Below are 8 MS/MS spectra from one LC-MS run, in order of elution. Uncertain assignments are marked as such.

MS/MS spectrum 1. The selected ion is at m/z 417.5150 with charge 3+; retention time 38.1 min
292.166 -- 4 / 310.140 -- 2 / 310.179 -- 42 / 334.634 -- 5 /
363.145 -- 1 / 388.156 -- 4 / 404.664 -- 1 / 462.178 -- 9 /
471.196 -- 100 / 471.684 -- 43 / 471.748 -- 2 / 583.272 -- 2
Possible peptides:
1. HMHFDGTDYK: 0.90
Mods: none; Bonds covered: 3 of 9; Stretches of unproven order: H1-D5, T7-D8, Y9-K10
Peak identities:
292.166 -- 4 y2-H2O / 310.140 -- 2 unassigned / 310.179 -- 42 y2 / 334.634 -- 5 b5^2 /
363.145 -- 1 b6^2 / 388.156 -- 4 b3-H2O / 404.664 -- 1 b7-H2O^2 / 462.178 -- 9 b8-H2O^2 /
471.196 -- 100 unassigned / 471.684 -- 43 unassigned / 471.748 -- 2 unassigned / 583.272 -- 2 y5

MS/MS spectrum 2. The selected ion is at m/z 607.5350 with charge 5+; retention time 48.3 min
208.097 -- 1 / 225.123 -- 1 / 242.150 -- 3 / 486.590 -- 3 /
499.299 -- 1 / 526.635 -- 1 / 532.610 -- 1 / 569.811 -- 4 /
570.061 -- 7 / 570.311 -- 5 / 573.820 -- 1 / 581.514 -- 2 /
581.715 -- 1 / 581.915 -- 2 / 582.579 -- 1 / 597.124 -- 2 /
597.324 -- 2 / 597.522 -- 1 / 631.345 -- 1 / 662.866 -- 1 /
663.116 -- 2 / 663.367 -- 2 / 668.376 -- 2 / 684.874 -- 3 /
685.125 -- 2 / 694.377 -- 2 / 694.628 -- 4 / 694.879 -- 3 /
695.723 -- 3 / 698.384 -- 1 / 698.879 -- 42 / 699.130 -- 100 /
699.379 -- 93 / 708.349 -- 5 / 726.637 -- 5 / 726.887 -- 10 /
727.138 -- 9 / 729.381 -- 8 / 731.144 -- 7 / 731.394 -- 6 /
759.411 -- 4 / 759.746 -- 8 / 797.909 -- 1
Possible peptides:
1. LQGSMLKPSSLVVVHPLAKPGADPC(cam)LYR: 0.60
2. something unlisted: 0.40
Peak identities:
208.097 -- 1 unassigned / 225.123 -- 1 b2-NH3 / 242.150 -- 3 b2 / 486.590 -- 3 y13^3 /
499.299 -- 1 unassigned / 526.635 -- 1 unassigned / 532.610 -- 1 unassigned / 569.811 -- 4 unassigned /
570.061 -- 7 unassigned / 570.311 -- 5 unassigned / 573.820 -- 1 unassigned / 581.514 -- 2 unassigned /
581.715 -- 1 unassigned / 581.915 -- 2 unassigned / 582.579 -- 1 unassigned / 597.124 -- 2 unassigned /
597.324 -- 2 unassigned / 597.522 -- 1 unassigned / 631.345 -- 1 y17^3 / 662.866 -- 1 unassigned /
663.116 -- 2 unassigned / 663.367 -- 2 unassigned / 668.376 -- 2 unassigned / 684.874 -- 3 unassigned /
685.125 -- 2 unassigned / 694.377 -- 2 unassigned / 694.628 -- 4 unassigned / 694.879 -- 3 unassigned /
695.723 -- 3 unassigned / 698.384 -- 1 unassigned / 698.879 -- 42 unassigned / 699.130 -- 100 unassigned /
699.379 -- 93 unassigned / 708.349 -- 5 y5 / 726.637 -- 5 unassigned / 726.887 -- 10 unassigned /
727.138 -- 9 unassigned / 729.381 -- 8 y13^2 / 731.144 -- 7 unassigned / 731.394 -- 6 unassigned /
759.411 -- 4 y21^3 / 759.746 -- 8 y21^3 isotope / 797.909 -- 1 y14^2

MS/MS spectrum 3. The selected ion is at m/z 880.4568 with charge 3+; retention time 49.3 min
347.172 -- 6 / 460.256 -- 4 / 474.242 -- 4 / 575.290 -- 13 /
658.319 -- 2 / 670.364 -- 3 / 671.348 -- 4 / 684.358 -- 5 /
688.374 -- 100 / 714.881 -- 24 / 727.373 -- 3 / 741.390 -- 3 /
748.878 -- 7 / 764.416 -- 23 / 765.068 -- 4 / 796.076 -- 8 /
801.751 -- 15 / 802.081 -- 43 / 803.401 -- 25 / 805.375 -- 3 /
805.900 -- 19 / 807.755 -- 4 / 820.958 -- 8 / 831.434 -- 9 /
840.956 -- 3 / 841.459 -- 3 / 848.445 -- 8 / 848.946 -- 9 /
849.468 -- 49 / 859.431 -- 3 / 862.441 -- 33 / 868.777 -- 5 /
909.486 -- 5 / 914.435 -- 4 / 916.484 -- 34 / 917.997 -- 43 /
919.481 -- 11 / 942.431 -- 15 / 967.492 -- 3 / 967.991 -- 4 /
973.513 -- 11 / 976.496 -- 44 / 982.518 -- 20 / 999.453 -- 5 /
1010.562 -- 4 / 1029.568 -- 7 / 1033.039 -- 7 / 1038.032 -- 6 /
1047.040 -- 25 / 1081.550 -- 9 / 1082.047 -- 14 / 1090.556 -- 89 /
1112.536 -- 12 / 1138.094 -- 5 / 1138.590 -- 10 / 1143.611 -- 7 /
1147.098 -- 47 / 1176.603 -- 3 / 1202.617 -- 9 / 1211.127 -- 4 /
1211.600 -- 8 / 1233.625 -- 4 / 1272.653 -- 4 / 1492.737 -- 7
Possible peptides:
1. FAQLSEEHGIVRENIIDLTNANR: 0.99
Mods: none; Bonds covered: 19 of 22; Stretches of unproven order: N20-R23
Peak identities:
347.172 -- 6 b3 / 460.256 -- 4 b4 / 474.242 -- 4 y4 / 575.290 -- 13 y5 /
658.319 -- 2 b6-H2O / 670.364 -- 3 y6-H2O / 671.348 -- 4 y6-NH3 / 684.358 -- 5 b12^2 /
688.374 -- 100 y6 / 714.881 -- 24 y12^2 / 727.373 -- 3 unassigned / 741.390 -- 3 unassigned /
748.878 -- 7 b13^2 / 764.416 -- 23 y13^2 / 765.068 -- 4 y20^3 / 796.076 -- 8 unassigned /
801.751 -- 15 unassigned / 802.081 -- 43 unassigned / 803.401 -- 25 y7 / 805.375 -- 3 b7 /
805.900 -- 19 b14^2 / 807.755 -- 4 y21^3 / 820.958 -- 8 y14^2 / 831.434 -- 9 y22^3 /
840.956 -- 3 y15-NH3^2 / 841.459 -- 3 y15-NH3^2 isotope / 848.445 -- 8 unassigned / 848.946 -- 9 unassigned /
849.468 -- 49 y15^2 / 859.431 -- 3 unassigned / 862.441 -- 33 b15^2 / 868.777 -- 5 unassigned /
909.486 -- 5 y16-NH3^2 / 914.435 -- 4 a8 / 916.484 -- 34 y8 / 917.997 -- 43 y16^2 /
919.481 -- 11 unassigned / 942.431 -- 15 b8 / 967.492 -- 3 b17-H2O^2 / 967.991 -- 4 b17-NH3^2 /
973.513 -- 11 y17-H2O^2 / 976.496 -- 44 b17^2 / 982.518 -- 20 y17^2 / 999.453 -- 5 b9 /
1010.562 -- 4 unassigned / 1029.568 -- 7 y9 / 1033.039 -- 7 b18^2 / 1038.032 -- 6 y18-H2O^2 /
1047.040 -- 25 y18^2 / 1081.550 -- 9 y19-H2O^2 / 1082.047 -- 14 y19-NH3^2 / 1090.556 -- 89 y19^2 /
1112.536 -- 12 b10 / 1138.094 -- 5 y20-H2O^2 / 1138.590 -- 10 y20-NH3^2 / 1143.611 -- 7 y10 /
1147.098 -- 47 y20^2 / 1176.603 -- 3 unassigned / 1202.617 -- 9 y21-NH3^2 / 1211.127 -- 4 y21^2 /
1211.600 -- 8 b11 / 1233.625 -- 4 unassigned / 1272.653 -- 4 y11 / 1492.737 -- 7 unassigned

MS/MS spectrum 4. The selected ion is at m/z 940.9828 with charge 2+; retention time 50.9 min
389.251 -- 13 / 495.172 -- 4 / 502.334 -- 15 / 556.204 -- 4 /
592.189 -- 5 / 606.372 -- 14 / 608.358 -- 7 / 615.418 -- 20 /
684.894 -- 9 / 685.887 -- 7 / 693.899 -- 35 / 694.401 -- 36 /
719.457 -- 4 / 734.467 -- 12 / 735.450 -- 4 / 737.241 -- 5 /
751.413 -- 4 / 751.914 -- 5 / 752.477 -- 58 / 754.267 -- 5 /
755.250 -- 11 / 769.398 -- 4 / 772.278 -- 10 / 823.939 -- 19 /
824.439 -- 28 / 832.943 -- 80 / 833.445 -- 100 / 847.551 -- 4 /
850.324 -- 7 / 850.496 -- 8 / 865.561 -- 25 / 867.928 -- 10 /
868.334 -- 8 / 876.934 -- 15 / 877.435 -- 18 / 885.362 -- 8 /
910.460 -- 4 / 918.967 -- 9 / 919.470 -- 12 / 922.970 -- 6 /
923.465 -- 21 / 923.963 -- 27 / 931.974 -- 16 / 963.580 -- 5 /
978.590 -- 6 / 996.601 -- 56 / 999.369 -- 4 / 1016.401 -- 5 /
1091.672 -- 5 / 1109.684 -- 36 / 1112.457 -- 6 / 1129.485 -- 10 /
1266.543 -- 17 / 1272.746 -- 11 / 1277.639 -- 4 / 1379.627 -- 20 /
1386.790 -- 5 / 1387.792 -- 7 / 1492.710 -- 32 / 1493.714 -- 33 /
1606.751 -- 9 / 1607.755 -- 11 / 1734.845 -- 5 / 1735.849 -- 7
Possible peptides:
1. TDYDNYIMIHLINKK: 0.99
Mods: none; Bonds covered: 13 of 14; Stretches of unproven order: T1-D2
Peak identities:
389.251 -- 13 y3 / 495.172 -- 4 b4 / 502.334 -- 15 y4 / 556.204 -- 4 int(YDNY) /
592.189 -- 5 b5-NH3 / 606.372 -- 14 unassigned / 608.358 -- 7 unassigned / 615.418 -- 20 y5 /
684.894 -- 9 unassigned / 685.887 -- 7 unassigned / 693.899 -- 35 y11^2 / 694.401 -- 36 y11^2 isotope /
719.457 -- 4 unassigned / 734.467 -- 12 unassigned / 735.450 -- 4 y6-NH3 / 737.241 -- 5 unassigned /
751.413 -- 4 y12^2 / 751.914 -- 5 y12^2 isotope / 752.477 -- 58 y6 / 754.267 -- 5 b6-H2O /
755.250 -- 11 b6-NH3 / 769.398 -- 4 unassigned / 772.278 -- 10 b6 / 823.939 -- 19 y13-H2O^2 /
824.439 -- 28 y13-H2O^2 isotope / 832.943 -- 80 y13^2 / 833.445 -- 100 y13^2 isotope / 847.551 -- 4 unassigned /
850.324 -- 7 unassigned / 850.496 -- 8 unassigned / 865.561 -- 25 y7 / 867.928 -- 10 b14^2 /
868.334 -- 8 b7-NH3 / 876.934 -- 15 unassigned / 877.435 -- 18 unassigned / 885.362 -- 8 b7 /
910.460 -- 4 unassigned / 918.967 -- 9 unassigned / 919.470 -- 12 unassigned / 922.970 -- 6 unassigned /
923.465 -- 21 unassigned / 923.963 -- 27 unassigned / 931.974 -- 16 parent-H2O^2 / 963.580 -- 5 unassigned /
978.590 -- 6 unassigned / 996.601 -- 56 y8 / 999.369 -- 4 b8-NH3 / 1016.401 -- 5 b8 /
1091.672 -- 5 unassigned / 1109.684 -- 36 y9 / 1112.457 -- 6 b9-NH3 / 1129.485 -- 10 b9 /
1266.543 -- 17 b10 / 1272.746 -- 11 y10 / 1277.639 -- 4 unassigned / 1379.627 -- 20 b11 /
1386.790 -- 5 y11 / 1387.792 -- 7 y11 isotope / 1492.710 -- 32 b12 / 1493.714 -- 33 b12 isotope /
1606.751 -- 9 b13 / 1607.755 -- 11 b13 isotope / 1734.845 -- 5 b14 / 1735.849 -- 7 b14 isotope

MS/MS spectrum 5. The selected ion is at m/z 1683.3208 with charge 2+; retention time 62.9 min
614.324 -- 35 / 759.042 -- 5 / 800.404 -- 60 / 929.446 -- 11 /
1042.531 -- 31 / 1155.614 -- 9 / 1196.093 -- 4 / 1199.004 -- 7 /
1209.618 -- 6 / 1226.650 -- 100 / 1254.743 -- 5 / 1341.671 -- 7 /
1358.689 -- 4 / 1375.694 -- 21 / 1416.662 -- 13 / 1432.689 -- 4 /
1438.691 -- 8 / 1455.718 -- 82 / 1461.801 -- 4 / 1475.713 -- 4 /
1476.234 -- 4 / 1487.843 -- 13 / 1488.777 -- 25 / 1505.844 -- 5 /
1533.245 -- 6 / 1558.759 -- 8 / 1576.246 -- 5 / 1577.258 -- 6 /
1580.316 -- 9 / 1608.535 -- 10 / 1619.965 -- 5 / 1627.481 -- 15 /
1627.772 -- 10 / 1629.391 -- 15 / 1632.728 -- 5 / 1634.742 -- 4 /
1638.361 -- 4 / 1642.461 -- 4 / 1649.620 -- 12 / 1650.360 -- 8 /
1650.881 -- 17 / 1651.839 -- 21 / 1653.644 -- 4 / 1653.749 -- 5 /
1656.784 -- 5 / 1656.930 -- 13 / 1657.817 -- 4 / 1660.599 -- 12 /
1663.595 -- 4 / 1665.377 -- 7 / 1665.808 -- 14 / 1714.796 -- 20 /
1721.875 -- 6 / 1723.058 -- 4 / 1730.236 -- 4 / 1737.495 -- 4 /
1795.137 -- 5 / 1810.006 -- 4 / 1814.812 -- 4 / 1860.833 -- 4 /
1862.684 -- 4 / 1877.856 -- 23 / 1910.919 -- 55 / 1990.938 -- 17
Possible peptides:
1. ITSNSGFLGLTFHLYSGDNDAILEWPVENR: 0.90
Mods: none; Bonds covered: 14 of 29; Stretches of unproven order: I1-T2, S3-N4, S5-H13, G17-D18, P26-R30
Peak identities:
614.324 -- 35 y5 / 759.042 -- 5 unassigned / 800.404 -- 60 y6 / 929.446 -- 11 y7 /
1042.531 -- 31 y8 / 1155.614 -- 9 y9 / 1196.093 -- 4 unassigned / 1199.004 -- 7 unassigned /
1209.618 -- 6 y10-NH3 / 1226.650 -- 100 y10 / 1254.743 -- 5 unassigned / 1341.671 -- 7 y11 /
1358.689 -- 4 unassigned / 1375.694 -- 21 b13 / 1416.662 -- 13 b26-NH3^2 / 1432.689 -- 4 unassigned /
1438.691 -- 8 y12-NH3 / 1455.718 -- 82 y12 / 1461.801 -- 4 unassigned / 1475.713 -- 4 y26^2 /
1476.234 -- 4 unassigned / 1487.843 -- 13 unassigned / 1488.777 -- 25 b14 / 1505.844 -- 5 unassigned /
1533.245 -- 6 unassigned / 1558.759 -- 8 unassigned / 1576.246 -- 5 y28^2 / 1577.258 -- 6 unassigned /
1580.316 -- 9 unassigned / 1608.535 -- 10 unassigned / 1619.965 -- 5 unassigned / 1627.481 -- 15 unassigned /
1627.772 -- 10 y14 / 1629.391 -- 15 unassigned / 1632.728 -- 5 unassigned / 1634.742 -- 4 unassigned /
1638.361 -- 4 unassigned / 1642.461 -- 4 unassigned / 1649.620 -- 12 unassigned / 1650.360 -- 8 unassigned /
1650.881 -- 17 unassigned / 1651.839 -- 21 b15 / 1653.644 -- 4 unassigned / 1653.749 -- 5 unassigned /
1656.784 -- 5 unassigned / 1656.930 -- 13 unassigned / 1657.817 -- 4 unassigned / 1660.599 -- 12 unassigned /
1663.595 -- 4 unassigned / 1665.377 -- 7 unassigned / 1665.808 -- 14 unassigned / 1714.796 -- 20 y15 /
1721.875 -- 6 unassigned / 1723.058 -- 4 unassigned / 1730.236 -- 4 unassigned / 1737.495 -- 4 unassigned /
1795.137 -- 5 unassigned / 1810.006 -- 4 unassigned / 1814.812 -- 4 unassigned / 1860.833 -- 4 y16-NH3 /
1862.684 -- 4 unassigned / 1877.856 -- 23 y16 / 1910.919 -- 55 b18 / 1990.938 -- 17 y17

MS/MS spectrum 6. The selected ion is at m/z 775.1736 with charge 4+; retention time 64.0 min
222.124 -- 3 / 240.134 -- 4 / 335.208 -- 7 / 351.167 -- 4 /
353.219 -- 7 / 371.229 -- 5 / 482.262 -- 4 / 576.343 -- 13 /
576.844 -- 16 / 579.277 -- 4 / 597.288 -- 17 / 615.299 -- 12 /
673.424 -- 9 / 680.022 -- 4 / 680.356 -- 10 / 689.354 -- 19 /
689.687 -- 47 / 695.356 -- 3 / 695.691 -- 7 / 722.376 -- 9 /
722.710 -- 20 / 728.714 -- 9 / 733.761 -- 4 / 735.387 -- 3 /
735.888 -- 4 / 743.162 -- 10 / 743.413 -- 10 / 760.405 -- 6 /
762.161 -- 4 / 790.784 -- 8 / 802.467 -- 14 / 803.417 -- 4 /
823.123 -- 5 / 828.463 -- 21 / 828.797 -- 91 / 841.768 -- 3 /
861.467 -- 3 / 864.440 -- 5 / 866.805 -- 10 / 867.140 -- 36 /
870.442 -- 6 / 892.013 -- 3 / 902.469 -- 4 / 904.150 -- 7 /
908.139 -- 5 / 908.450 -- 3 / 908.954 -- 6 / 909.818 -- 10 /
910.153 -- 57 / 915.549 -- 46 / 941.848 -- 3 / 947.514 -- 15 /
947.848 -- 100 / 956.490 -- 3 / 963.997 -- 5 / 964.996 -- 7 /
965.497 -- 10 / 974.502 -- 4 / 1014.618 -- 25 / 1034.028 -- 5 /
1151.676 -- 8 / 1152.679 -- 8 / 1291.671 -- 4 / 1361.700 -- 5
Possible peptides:
1. EKIEDNGNFRLFLEQIHVLENSLVLK: 0.90
Mods: none; Bonds covered: 9 of 25; Stretches of unproven order: E1-K2, N6-I16, N21-K26
Peak identities:
222.124 -- 3 unassigned / 240.134 -- 4 b2-H2O / 335.208 -- 7 unassigned / 351.167 -- 4 unassigned /
353.219 -- 7 b3-H2O / 371.229 -- 5 b3 / 482.262 -- 4 b4-H2O / 576.343 -- 13 y10^2 /
576.844 -- 16 y10^2 isotope / 579.277 -- 4 unassigned / 597.288 -- 17 b5-H2O / 615.299 -- 12 b5 /
673.424 -- 9 y6 / 680.022 -- 4 unassigned / 680.356 -- 10 unassigned / 689.354 -- 19 unassigned /
689.687 -- 47 unassigned / 695.356 -- 3 b17^3 / 695.691 -- 7 b17^3 isotope / 722.376 -- 9 unassigned /
722.710 -- 20 unassigned / 728.714 -- 9 unassigned / 733.761 -- 4 unassigned / 735.387 -- 3 unassigned /
735.888 -- 4 unassigned / 743.162 -- 10 unassigned / 743.413 -- 10 unassigned / 760.405 -- 6 unassigned /
762.161 -- 4 unassigned / 790.784 -- 8 unassigned / 802.467 -- 14 y7 / 803.417 -- 4 unassigned /
823.123 -- 5 unassigned / 828.463 -- 21 y21^3 / 828.797 -- 91 unassigned / 841.768 -- 3 unassigned /
861.467 -- 3 unassigned / 864.440 -- 5 unassigned / 866.805 -- 10 y22^3 / 867.140 -- 36 unassigned /
870.442 -- 6 unassigned / 892.013 -- 3 unassigned / 902.469 -- 4 unassigned / 904.150 -- 7 unassigned /
908.139 -- 5 unassigned / 908.450 -- 3 b15-H2O^2 / 908.954 -- 6 b15-NH3^2 / 909.818 -- 10 y23^3 /
910.153 -- 57 unassigned / 915.549 -- 46 y8 / 941.848 -- 3 unassigned / 947.514 -- 15 y24^3 /
947.848 -- 100 unassigned / 956.490 -- 3 unassigned / 963.997 -- 5 unassigned / 964.996 -- 7 b16-H2O^2 /
965.497 -- 10 b16-NH3^2 / 974.502 -- 4 unassigned / 1014.618 -- 25 y9 / 1034.028 -- 5 unassigned /
1151.676 -- 8 y10 / 1152.679 -- 8 y10 isotope / 1291.671 -- 4 unassigned / 1361.700 -- 5 b23-NH3^2

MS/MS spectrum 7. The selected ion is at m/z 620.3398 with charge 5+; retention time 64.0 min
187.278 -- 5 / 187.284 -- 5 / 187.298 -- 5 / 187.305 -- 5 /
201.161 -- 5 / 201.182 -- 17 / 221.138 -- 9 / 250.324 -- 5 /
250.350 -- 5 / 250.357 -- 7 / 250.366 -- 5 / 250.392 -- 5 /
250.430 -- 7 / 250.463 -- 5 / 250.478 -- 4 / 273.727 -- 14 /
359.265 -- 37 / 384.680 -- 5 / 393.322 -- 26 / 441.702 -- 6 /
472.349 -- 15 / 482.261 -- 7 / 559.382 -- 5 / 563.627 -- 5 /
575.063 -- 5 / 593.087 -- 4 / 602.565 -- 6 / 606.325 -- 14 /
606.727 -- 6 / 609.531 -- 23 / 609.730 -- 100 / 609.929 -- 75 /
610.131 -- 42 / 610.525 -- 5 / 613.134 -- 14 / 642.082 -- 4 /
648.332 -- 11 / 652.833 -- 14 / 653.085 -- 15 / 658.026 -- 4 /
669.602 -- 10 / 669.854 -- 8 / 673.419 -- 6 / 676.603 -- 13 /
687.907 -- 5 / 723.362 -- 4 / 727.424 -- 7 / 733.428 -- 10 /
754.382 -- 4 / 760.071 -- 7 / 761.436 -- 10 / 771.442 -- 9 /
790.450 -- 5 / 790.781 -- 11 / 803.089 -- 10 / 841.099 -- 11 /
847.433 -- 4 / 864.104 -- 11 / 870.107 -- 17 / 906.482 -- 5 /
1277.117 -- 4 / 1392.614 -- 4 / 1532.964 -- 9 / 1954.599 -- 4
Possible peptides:
1. EKIEDNGNFRLFLEQIHVLENSLVLK: 0.90
Mods: none; Bonds covered: 8 of 25; Stretches of unproven order: E1-N6, F9-L13, E14-E20, V24-K26
Peak identities:
187.278 -- 5 unassigned / 187.284 -- 5 unassigned / 187.298 -- 5 unassigned / 187.305 -- 5 unassigned /
201.161 -- 5 unassigned / 201.182 -- 17 unassigned / 221.138 -- 9 unassigned / 250.324 -- 5 unassigned /
250.350 -- 5 unassigned / 250.357 -- 7 unassigned / 250.366 -- 5 unassigned / 250.392 -- 5 unassigned /
250.430 -- 7 unassigned / 250.463 -- 5 unassigned / 250.478 -- 4 unassigned / 273.727 -- 14 unassigned /
359.265 -- 37 y3 / 384.680 -- 5 b7-H2O^2 / 393.322 -- 26 unassigned / 441.702 -- 6 b8-H2O^2 /
472.349 -- 15 y4 / 482.261 -- 7 b4-H2O / 559.382 -- 5 y5 / 563.627 -- 5 unassigned /
575.063 -- 5 unassigned / 593.087 -- 4 unassigned / 602.565 -- 6 unassigned / 606.325 -- 14 unassigned /
606.727 -- 6 unassigned / 609.531 -- 23 unassigned / 609.730 -- 100 unassigned / 609.929 -- 75 unassigned /
610.131 -- 42 unassigned / 610.525 -- 5 unassigned / 613.134 -- 14 unassigned / 642.082 -- 4 unassigned /
648.332 -- 11 unassigned / 652.833 -- 14 unassigned / 653.085 -- 15 unassigned / 658.026 -- 4 unassigned /
669.602 -- 10 unassigned / 669.854 -- 8 unassigned / 673.419 -- 6 y6 / 676.603 -- 13 unassigned /
687.907 -- 5 y12-H2O^2 / 723.362 -- 4 b12-H2O^2 / 727.424 -- 7 unassigned / 733.428 -- 10 y18^3 /
754.382 -- 4 unassigned / 760.071 -- 7 unassigned / 761.436 -- 10 y13^2 / 771.442 -- 9 y19^3 /
790.450 -- 5 y20^3 / 790.781 -- 11 y20^3 isotope / 803.089 -- 10 unassigned / 841.099 -- 11 unassigned /
847.433 -- 4 unassigned / 864.104 -- 11 unassigned / 870.107 -- 17 unassigned / 906.482 -- 5 unassigned /
1277.117 -- 4 unassigned / 1392.614 -- 4 unassigned / 1532.964 -- 9 unassigned / 1954.599 -- 4 unassigned

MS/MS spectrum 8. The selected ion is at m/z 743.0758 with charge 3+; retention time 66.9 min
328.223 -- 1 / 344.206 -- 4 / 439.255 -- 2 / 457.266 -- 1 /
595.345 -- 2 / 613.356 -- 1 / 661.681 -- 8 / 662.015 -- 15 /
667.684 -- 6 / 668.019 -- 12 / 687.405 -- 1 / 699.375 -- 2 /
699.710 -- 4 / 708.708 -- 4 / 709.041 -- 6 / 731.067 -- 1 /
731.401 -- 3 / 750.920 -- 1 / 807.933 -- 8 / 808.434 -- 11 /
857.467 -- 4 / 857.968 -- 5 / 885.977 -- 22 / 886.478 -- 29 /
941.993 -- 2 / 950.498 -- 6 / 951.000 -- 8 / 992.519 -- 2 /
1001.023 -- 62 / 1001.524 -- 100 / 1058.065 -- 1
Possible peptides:
1. LITEGVDTLEGLALDWIGRR: 0.90
Mods: none; Bonds covered: 6 of 19; Stretches of unproven order: D7-D15, W16-R20
Peak identities:
328.223 -- 1 b3 / 344.206 -- 4 y5^2 / 439.255 -- 2 b4-H2O / 457.266 -- 1 b4 /
595.345 -- 2 b6-H2O / 613.356 -- 1 b6 / 661.681 -- 8 unassigned / 662.015 -- 15 unassigned /
667.684 -- 6 y18^3 / 668.019 -- 12 y18^3 isotope / 687.405 -- 1 y5 / 699.375 -- 2 unassigned /
699.710 -- 4 unassigned / 708.708 -- 4 unassigned / 709.041 -- 6 unassigned / 731.067 -- 1 unassigned /
731.401 -- 3 unassigned / 750.920 -- 1 unassigned / 807.933 -- 8 y14^2 / 808.434 -- 11 y14^2 isotope /
857.467 -- 4 y15^2 / 857.968 -- 5 y15^2 isotope / 885.977 -- 22 y16^2 / 886.478 -- 29 y16^2 isotope /
941.993 -- 2 y17-NH3^2 / 950.498 -- 6 y17^2 / 951.000 -- 8 y17^2 isotope / 992.519 -- 2 y18-NH3^2 /
1001.023 -- 62 y18^2 / 1001.524 -- 100 y18^2 isotope / 1058.065 -- 1 unassigned

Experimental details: Species: Mus musculus. Experimental condition: genotype: humanized sickle cell disease (Townes); material: urinary exosomes. The digestion used trypsin. Tandem mass spectra were obtained on LTQ Orbitrap by means of CID fragmentation.